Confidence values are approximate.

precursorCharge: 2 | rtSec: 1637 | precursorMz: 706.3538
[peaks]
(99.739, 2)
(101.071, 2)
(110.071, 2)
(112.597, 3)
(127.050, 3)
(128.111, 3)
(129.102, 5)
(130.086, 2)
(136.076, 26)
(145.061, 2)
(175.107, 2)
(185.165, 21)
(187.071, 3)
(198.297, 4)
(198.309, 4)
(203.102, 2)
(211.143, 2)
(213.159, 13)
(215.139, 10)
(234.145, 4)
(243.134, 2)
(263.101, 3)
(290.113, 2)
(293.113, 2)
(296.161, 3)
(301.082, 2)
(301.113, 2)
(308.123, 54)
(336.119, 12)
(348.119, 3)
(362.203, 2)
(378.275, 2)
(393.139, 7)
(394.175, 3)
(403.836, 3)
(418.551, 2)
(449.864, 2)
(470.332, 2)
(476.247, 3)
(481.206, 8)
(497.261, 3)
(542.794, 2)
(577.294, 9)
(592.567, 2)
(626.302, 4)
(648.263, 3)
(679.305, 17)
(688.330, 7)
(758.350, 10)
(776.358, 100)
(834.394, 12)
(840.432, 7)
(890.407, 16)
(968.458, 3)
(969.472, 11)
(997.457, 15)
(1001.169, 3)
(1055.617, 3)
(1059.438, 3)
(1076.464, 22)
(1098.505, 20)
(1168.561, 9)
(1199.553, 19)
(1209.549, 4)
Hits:
  VLTTYEQTNSQK, 99%
Modified residues: none; Formula: C60H98N16O23; Calculated mass: 1410.6991 Da; Error: -4.3 ppm; Intensity explained: 29%; Cleavages seen: 7 of 11; Protein: Hepatopoietin-A (A0A3Q0KP79); Protein's organism: Schistosoma mansoni; Residues whose order the peaks leave open: V1-L2, E6-Q7, S10-K12
Annotated peaks: 101.071 imm(Q), 129.102 y1-H2O, 130.086 y1-NH3, 136.076 imm(Y), 185.165 a2, 213.159 b2, 362.203 y3, 476.247 y4, 577.294 y5, 688.330 y6-NH3, 834.394 y7, 997.457 y8, 1098.505 y9, 1199.553 y10

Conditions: The analysed material came from Schistosoma mansoni. Sample conditions: material: esophageal fragment of adult worm; time: adult, 45 days after mouse infection. Proteolytic enzyme: trypsin. The measurements were made on Q Exactive HF.